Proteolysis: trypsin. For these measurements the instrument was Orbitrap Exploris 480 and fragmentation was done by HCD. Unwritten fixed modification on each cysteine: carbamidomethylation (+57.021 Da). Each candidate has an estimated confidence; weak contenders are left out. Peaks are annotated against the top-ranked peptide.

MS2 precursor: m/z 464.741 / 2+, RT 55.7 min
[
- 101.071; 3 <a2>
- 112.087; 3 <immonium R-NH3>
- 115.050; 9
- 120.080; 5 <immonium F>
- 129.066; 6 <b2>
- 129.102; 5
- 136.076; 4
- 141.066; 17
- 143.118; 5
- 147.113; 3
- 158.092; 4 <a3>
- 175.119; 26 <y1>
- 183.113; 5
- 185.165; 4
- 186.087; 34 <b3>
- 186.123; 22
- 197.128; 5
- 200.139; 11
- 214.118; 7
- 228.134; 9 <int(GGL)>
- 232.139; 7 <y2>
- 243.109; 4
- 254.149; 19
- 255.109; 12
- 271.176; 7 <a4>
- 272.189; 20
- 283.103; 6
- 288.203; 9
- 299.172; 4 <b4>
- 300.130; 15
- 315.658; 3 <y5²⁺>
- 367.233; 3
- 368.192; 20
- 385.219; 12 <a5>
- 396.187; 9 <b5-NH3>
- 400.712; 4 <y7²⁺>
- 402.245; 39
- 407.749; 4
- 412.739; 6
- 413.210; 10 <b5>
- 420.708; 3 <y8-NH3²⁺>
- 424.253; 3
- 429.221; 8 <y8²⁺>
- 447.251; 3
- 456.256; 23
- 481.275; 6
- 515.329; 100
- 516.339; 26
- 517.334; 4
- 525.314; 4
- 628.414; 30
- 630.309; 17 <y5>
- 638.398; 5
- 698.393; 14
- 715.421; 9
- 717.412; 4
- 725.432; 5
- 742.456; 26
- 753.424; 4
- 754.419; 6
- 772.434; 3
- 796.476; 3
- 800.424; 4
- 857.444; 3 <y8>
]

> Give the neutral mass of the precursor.
The value is 927.467 Da, the product of (m/z − 1.00728) and 2.

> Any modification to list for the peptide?
No, none to report.

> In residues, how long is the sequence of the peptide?
Number of residues: 9.

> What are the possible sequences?
AGGLNFHGR
ID confidence: almost certain
Next best: none

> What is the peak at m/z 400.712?
Identity of m/z 400.712: y7²⁺ - the last 7 residues (GLNFHGR), charge 2+.